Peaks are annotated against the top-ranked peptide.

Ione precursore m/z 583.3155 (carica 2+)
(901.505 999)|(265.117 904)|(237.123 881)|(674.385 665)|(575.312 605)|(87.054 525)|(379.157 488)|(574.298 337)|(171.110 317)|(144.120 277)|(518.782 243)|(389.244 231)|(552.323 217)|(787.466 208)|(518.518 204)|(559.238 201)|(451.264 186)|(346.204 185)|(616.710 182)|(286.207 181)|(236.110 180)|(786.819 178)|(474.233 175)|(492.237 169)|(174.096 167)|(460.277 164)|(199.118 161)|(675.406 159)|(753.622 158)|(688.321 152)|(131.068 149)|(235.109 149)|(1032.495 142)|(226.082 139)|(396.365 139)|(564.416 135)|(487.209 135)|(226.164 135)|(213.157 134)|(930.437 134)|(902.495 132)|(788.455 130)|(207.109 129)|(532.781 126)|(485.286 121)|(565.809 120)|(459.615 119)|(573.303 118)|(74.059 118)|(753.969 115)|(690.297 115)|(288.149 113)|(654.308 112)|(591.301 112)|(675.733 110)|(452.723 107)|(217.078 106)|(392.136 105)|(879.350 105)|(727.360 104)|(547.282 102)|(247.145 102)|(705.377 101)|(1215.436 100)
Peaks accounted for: 74.059: a1+, 87.054: immonium N, 213.157: internal LV, 237.123: a2+, 265.117: b2+, 379.157: b3+, 389.244: y3+, 451.264: y8++, 474.233: b4-H2O+, 492.237: b4+, 532.781: y9++, 573.303: b5-H2O+, 574.298: prec-H2O++, 575.312: y5+, 674.385: y6+, 688.321: b6-H2O+, 787.466: y7+, 901.505: y8+
Potential peptides:
#1 TYNLVDALTR, probability 99%
Mods: none

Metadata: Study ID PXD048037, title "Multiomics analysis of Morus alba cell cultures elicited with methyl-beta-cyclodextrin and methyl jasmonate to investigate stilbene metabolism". Species of origin: Morus alba. Recorded for this sample: material: suspension culture cells; extract: total protein, phenol extraction, tryptic digest; time: 48 h. The digestion used trypsin. Precursors were fragmented using CID; instrument: 6550 iFunnel Q-TOF LC/MS.